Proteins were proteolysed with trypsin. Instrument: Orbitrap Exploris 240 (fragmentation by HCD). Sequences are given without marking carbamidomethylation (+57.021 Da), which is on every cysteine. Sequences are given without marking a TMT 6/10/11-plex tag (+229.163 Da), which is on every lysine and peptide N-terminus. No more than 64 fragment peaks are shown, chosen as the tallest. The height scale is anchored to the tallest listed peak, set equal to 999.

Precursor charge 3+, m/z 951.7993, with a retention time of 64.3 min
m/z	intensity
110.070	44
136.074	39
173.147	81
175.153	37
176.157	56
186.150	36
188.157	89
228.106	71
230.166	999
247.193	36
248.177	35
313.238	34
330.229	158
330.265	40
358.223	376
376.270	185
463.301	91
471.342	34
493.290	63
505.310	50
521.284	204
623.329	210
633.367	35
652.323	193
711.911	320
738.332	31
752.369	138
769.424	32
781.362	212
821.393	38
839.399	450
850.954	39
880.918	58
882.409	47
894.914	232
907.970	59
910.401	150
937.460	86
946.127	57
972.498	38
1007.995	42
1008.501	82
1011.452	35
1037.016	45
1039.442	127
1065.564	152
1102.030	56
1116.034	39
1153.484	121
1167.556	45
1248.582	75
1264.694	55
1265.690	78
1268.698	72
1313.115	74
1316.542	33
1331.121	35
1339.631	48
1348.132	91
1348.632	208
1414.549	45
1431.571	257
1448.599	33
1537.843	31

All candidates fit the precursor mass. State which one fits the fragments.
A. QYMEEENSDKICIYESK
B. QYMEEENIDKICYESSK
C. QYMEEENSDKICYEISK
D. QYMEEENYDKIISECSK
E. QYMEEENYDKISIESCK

Answer: D (QYMEEENYDKIISECSK). b and y ions matched to peaks: 13 for A, 13 for B, 13 for C, 25 for D and 22 for E.

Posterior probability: 99%
Annotation:
mz,ion
230.17,intact tag
839.40,y5
358.22,b1
711.91,y8^2
1431.57,b9
894.91,b10^2
781.36,b4
623.33,y3
521.28,b2
652.32,b3
376.27,y1
330.23,a1
1065.56,y7
910.40,b5
752.37,y4
1039.44,b6
1153.48,b7
463.30,y2
1008.50,b12^2 M+1
1248.58,y16^2
493.29,a2
907.97,y11^2
946.13,prec-NH3^3
882.41,a5
1037.02,y13^2
1414.55,b9-NH3
1008.00,b12^2
136.07,imm. Y
1116.03,b14^2
850.95,y10^2
972.50,y12^2
821.39,y5-H2O
1011.45,a6
471.34,internal KI
1316.54,b8
769.42,y9^2
1537.84,y9